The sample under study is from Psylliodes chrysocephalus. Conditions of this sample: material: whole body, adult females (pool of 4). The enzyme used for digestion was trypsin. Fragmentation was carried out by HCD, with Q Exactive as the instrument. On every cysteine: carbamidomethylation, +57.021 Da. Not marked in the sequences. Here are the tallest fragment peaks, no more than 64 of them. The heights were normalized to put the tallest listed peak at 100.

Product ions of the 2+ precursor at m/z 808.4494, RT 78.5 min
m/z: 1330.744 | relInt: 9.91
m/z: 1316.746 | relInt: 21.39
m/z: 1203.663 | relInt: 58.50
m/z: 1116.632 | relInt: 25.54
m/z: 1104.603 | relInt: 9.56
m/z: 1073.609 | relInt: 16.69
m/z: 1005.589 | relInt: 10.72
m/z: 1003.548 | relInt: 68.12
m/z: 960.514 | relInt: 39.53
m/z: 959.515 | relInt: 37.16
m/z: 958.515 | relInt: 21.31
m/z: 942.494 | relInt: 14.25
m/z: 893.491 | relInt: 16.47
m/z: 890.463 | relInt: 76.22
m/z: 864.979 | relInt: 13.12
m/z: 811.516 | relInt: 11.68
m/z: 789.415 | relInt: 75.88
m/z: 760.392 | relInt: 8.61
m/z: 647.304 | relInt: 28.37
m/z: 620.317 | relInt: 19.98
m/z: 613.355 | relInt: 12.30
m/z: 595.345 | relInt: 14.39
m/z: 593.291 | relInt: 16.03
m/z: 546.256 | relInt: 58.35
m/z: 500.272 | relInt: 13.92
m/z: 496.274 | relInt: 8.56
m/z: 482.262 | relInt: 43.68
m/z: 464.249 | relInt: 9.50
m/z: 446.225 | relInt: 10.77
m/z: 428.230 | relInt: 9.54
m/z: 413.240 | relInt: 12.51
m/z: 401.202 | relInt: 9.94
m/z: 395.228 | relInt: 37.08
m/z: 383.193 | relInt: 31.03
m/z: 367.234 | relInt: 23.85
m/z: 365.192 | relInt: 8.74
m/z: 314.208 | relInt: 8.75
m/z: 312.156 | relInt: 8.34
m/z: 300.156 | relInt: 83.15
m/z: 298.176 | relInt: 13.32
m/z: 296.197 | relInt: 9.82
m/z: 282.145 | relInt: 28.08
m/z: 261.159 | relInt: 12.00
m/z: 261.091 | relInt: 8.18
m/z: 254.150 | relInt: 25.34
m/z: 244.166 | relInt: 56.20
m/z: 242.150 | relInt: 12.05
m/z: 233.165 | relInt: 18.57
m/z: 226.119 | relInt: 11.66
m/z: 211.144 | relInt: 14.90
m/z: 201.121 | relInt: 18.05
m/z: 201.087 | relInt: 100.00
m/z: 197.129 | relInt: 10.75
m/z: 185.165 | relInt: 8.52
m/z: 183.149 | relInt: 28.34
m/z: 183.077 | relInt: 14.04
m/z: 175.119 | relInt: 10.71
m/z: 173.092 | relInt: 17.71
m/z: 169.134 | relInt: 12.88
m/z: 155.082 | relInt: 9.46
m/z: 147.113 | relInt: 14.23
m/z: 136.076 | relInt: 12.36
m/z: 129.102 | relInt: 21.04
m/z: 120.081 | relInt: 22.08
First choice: EAVLSLLTPVFSDPK
Match probability: 99%
Other possibilities: none close
Mods: none
Elemental formula: C75H122N16O23
Monoisotopic mass: 1614.8869 Da
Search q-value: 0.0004
From protein: 26S proteasome non-ATPase regulatory subunit 2 (PSYICH_LOCUS4281, A0A9P0CR93)
Protein positions: 478-492
Organism: Psylliodes chrysocephalus
Precursor neutral mass: 1614.884 Da
Matched peaks:
m/z: 1330.744 | relInt: 9.91 | annotation: none
m/z: 1316.746 | relInt: 21.39 | annotation: y12
m/z: 1203.663 | relInt: 58.50 | annotation: y11
m/z: 1116.632 | relInt: 25.54 | annotation: y10
m/z: 1104.603 | relInt: 9.56 | annotation: none
m/z: 1073.609 | relInt: 16.69 | annotation: none
m/z: 1005.589 | relInt: 10.72 | annotation: none
m/z: 1003.548 | relInt: 68.12 | annotation: y9
m/z: 960.514 | relInt: 39.53 | annotation: none
m/z: 959.515 | relInt: 37.16 | annotation: none
m/z: 958.515 | relInt: 21.31 | annotation: none
m/z: 942.494 | relInt: 14.25 | annotation: none
m/z: 893.491 | relInt: 16.47 | annotation: none
m/z: 890.463 | relInt: 76.22 | annotation: y8
m/z: 864.979 | relInt: 13.12 | annotation: none
m/z: 811.516 | relInt: 11.68 | annotation: none
m/z: 789.415 | relInt: 75.88 | annotation: y7
m/z: 760.392 | relInt: 8.61 | annotation: none
m/z: 647.304 | relInt: 28.37 | annotation: none
m/z: 620.317 | relInt: 19.98 | annotation: none
m/z: 613.355 | relInt: 12.30 | annotation: b6
m/z: 595.345 | relInt: 14.39 | annotation: b6-H2O
m/z: 593.291 | relInt: 16.03 | annotation: y5
m/z: 546.256 | relInt: 58.35 | annotation: int PVFSD
m/z: 500.272 | relInt: 13.92 | annotation: b5
m/z: 496.274 | relInt: 8.56 | annotation: none
m/z: 482.262 | relInt: 43.68 | annotation: b5-H2O
m/z: 464.249 | relInt: 9.50 | annotation: none
m/z: 446.225 | relInt: 10.77 | annotation: y4
m/z: 428.230 | relInt: 9.54 | annotation: none
m/z: 413.240 | relInt: 12.51 | annotation: b4
m/z: 401.202 | relInt: 9.94 | annotation: none
m/z: 395.228 | relInt: 37.08 | annotation: b4-H2O
m/z: 383.193 | relInt: 31.03 | annotation: none
m/z: 367.234 | relInt: 23.85 | annotation: none
m/z: 365.192 | relInt: 8.74 | annotation: none
m/z: 314.208 | relInt: 8.75 | annotation: int LSL
m/z: 312.156 | relInt: 8.34 | annotation: none
m/z: 300.156 | relInt: 83.15 | annotation: b3
m/z: 298.176 | relInt: 13.32 | annotation: int TPV
m/z: 296.197 | relInt: 9.82 | annotation: int LSL-H2O
m/z: 282.145 | relInt: 28.08 | annotation: b3-H2O
m/z: 261.159 | relInt: 12.00 | annotation: none
m/z: 261.091 | relInt: 8.18 | annotation: none
m/z: 254.150 | relInt: 25.34 | annotation: none
m/z: 244.166 | relInt: 56.20 | annotation: y2
m/z: 242.150 | relInt: 12.05 | annotation: none
m/z: 233.165 | relInt: 18.57 | annotation: none
m/z: 226.119 | relInt: 11.66 | annotation: none
m/z: 211.144 | relInt: 14.90 | annotation: none
m/z: 201.121 | relInt: 18.05 | annotation: none
m/z: 201.087 | relInt: 100.00 | annotation: b2
m/z: 197.129 | relInt: 10.75 | annotation: int PV
m/z: 185.165 | relInt: 8.52 | annotation: none
m/z: 183.149 | relInt: 28.34 | annotation: none
m/z: 183.077 | relInt: 14.04 | annotation: b2-H2O
m/z: 175.119 | relInt: 10.71 | annotation: none
m/z: 173.092 | relInt: 17.71 | annotation: a2
m/z: 169.134 | relInt: 12.88 | annotation: int PV-CO
m/z: 155.082 | relInt: 9.46 | annotation: none
m/z: 147.113 | relInt: 14.23 | annotation: y1
m/z: 136.076 | relInt: 12.36 | annotation: none
m/z: 129.102 | relInt: 21.04 | annotation: y1-H2O
m/z: 120.081 | relInt: 22.08 | annotation: immonium F